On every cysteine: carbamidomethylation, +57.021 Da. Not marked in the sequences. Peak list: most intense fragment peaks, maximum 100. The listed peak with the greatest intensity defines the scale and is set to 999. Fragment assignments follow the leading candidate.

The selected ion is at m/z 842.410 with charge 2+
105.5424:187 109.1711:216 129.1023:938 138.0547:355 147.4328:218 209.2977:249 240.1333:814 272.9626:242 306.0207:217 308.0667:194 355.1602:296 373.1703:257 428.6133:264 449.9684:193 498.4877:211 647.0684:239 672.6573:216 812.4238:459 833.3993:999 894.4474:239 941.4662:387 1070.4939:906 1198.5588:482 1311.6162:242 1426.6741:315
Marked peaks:
y(7): 812.4238
y(8): 941.4662
y(10): 1198.5588
y(12): 1426.6741
b(3): 373.1703
y(1)-H2O: 129.1023
b(2)-H2O: 240.1333
b(3)-H2O: 355.1602
p-H2O(2+): 833.3993
Peptide: EKDIQEESTFSSRK
Estimated probability: 0.90
Modifications: none
Calculated monoisotopic mass: 1682.8111 Da
Bonds covered: 5 of 13
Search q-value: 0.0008
Organism: Homo sapiens
Observed mass: 1682.805 Da
Order taken from the database: E1-K2, Q5-E6, S8-K14

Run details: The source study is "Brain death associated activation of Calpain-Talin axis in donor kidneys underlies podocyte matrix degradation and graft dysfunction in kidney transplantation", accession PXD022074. The analysed material came from Homo sapiens. Sample conditions: run type: fraction series; material: kidney cortex biopsy, pooled; fraction: gel slice 06. Proteins were digested with trypsin. Tandem mass spectra were obtained on Q Exactive HF.